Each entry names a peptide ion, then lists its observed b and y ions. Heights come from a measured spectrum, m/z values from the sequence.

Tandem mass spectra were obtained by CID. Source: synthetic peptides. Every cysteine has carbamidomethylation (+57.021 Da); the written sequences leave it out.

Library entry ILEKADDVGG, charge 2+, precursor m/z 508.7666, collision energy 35
-----
m_z: 227.18; i: 30; annotation: b2
m_z: 232.13; i: 4; annotation: y3
m_z: 347.16; i: 4; annotation: y4
m_z: 356.22; i: 9; annotation: b3
m_z: 393.21; i: 4; annotation: b7++
m_z: 442.74; i: 26; annotation: b8++
m_z: 452.22; i: 4; annotation: y9++
m_z: 462.18; i: 12; annotation: y5
m_z: 471.25; i: 39; annotation: b9++
m_z: 484.31; i: 4; annotation: b4
m_z: 533.22; i: 3; annotation: y6
m_z: 555.35; i: 5; annotation: b5
m_z: 661.32; i: 14; annotation: y7
m_z: 670.38; i: 10; annotation: b6
m_z: 785.40; i: 21; annotation: b7
m_z: 790.36; i: 100; annotation: y8
m_z: 884.47; i: 89; annotation: b8
m_z: 903.44; i: 11; annotation: y9
-----

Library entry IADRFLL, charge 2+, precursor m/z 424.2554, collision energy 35
-----
m_z: 132.10; i: 21; annotation: y1
m_z: 185.13; i: 31; annotation: b2
m_z: 228.63; i: 7; annotation: b4++
m_z: 245.19; i: 59; annotation: y2
m_z: 300.16; i: 7; annotation: b3
m_z: 302.17; i: 7; annotation: b5++
m_z: 332.19; i: 7; annotation: y5++
m_z: 358.71; i: 52; annotation: b6++
m_z: 367.71; i: 3; annotation: y6++
m_z: 392.25; i: 24; annotation: y3
m_z: 456.26; i: 10; annotation: b4
m_z: 548.36; i: 10; annotation: y4
m_z: 603.32; i: 28; annotation: b5
m_z: 663.38; i: 86; annotation: y5
m_z: 716.41; i: 100; annotation: b6
m_z: 734.42; i: 48; annotation: y6
-----

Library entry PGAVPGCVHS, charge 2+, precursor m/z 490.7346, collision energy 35
-----
m_z: 155.08; i: 5; annotation: b2
m_z: 226.12; i: 23; annotation: b3
m_z: 243.11; i: 1; annotation: y2
m_z: 325.19; i: 39; annotation: b4
m_z: 328.64; i: 1; annotation: y6++
m_z: 422.24; i: 2; annotation: b5
m_z: 438.21; i: 51; annotation: b9++
m_z: 559.23; i: 3; annotation: y5
m_z: 639.29; i: 3; annotation: b7
m_z: 656.28; i: 100; annotation: y6
m_z: 738.36; i: 3; annotation: b8
m_z: 755.35; i: 5; annotation: y7
m_z: 826.39; i: 3; annotation: y8
m_z: 875.42; i: 3; annotation: b9
m_z: 883.41; i: 3; annotation: y9
-----

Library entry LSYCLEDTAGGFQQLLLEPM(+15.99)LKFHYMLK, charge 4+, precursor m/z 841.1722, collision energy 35
-----
m_z: 277.65; i: 2; annotation: y4++
m_z: 346.18; i: 8; annotation: y5++
m_z: 360.54; i: 1; annotation: y8+++
m_z: 364.19; i: 2; annotation: b3
m_z: 391.24; i: 3; annotation: y3
m_z: 409.55; i: 1; annotation: y9+++
m_z: 441.90; i: 4; annotation: y10+++
m_z: 484.92; i: 2; annotation: y11+++
m_z: 522.61; i: 6; annotation: y12+++
m_z: 524.22; i: 14; annotation: b4
m_z: 540.31; i: 5; annotation: y8++
m_z: 554.30; i: 4; annotation: y4
m_z: 560.31; i: 5; annotation: y13+++
m_z: 598.00; i: 4; annotation: y14+++
m_z: 613.82; i: 7; annotation: y9++
m_z: 637.30; i: 15; annotation: b5
m_z: 640.69; i: 4; annotation: y15+++
m_z: 662.35; i: 54; annotation: y10++
m_z: 683.37; i: 18; annotation: y16+++
m_z: 691.36; i: 2; annotation: y5
m_z: 726.87; i: 34; annotation: y11++
m_z: 732.40; i: 15; annotation: y17+++
m_z: 751.40; i: 37; annotation: y18+++
m_z: 766.34; i: 35; annotation: b6
m_z: 770.41; i: 56; annotation: y19+++
m_z: 783.41; i: 100; annotation: y12++
m_z: 794.09; i: 27; annotation: y20+++
m_z: 827.77; i: 59; annotation: y21+++
m_z: 866.11; i: 36; annotation: y22+++
m_z: 881.37; i: 14; annotation: b7
m_z: 896.50; i: 92; annotation: y14++
m_z: 909.13; i: 70; annotation: y23+++
m_z: 946.82; i: 62; annotation: y24+++
m_z: 960.53; i: 76; annotation: y15++
m_z: 966.52; i: 11; annotation: y7
m_z: 982.42; i: 13; annotation: b8
m_z: 991.15; i: 13; annotation: b25+++
m_z: 1000.17; i: 59; annotation: y25+++
m_z: 1024.56; i: 50; annotation: y16++
m_z: 1034.83; i: 15; annotation: b26+++
m_z: 1053.46; i: 22; annotation: b9
m_z: 1054.52; i: 51; annotation: y26+++
m_z: 1072.53; i: 11; annotation: b27+++
m_z: 1079.61; i: 3; annotation: y8
m_z: 1083.53; i: 12; annotation: y27+++
m_z: 1098.09; i: 20; annotation: y17++
m_z: 1110.48; i: 9; annotation: b10
m_z: 1126.60; i: 32; annotation: y18++
m_z: 1155.11; i: 87; annotation: y19++
m_z: 1167.50; i: 12; annotation: b11
m_z: 1190.63; i: 21; annotation: y20++
m_z: 1226.64; i: 5; annotation: y9
m_z: 1241.16; i: 5; annotation: y21++
m_z: 1298.67; i: 11; annotation: y22++
m_z: 1314.57; i: 7; annotation: b12
m_z: 1323.70; i: 5; annotation: y10
m_z: 1336.16; i: 2; annotation: b23++
m_z: 1363.19; i: 6; annotation: y23++
m_z: 1419.73; i: 3; annotation: y24++
m_z: 1442.63; i: 5; annotation: b13
m_z: 1570.68; i: 2; annotation: b14
m_z: 1683.77; i: 2; annotation: b15
-----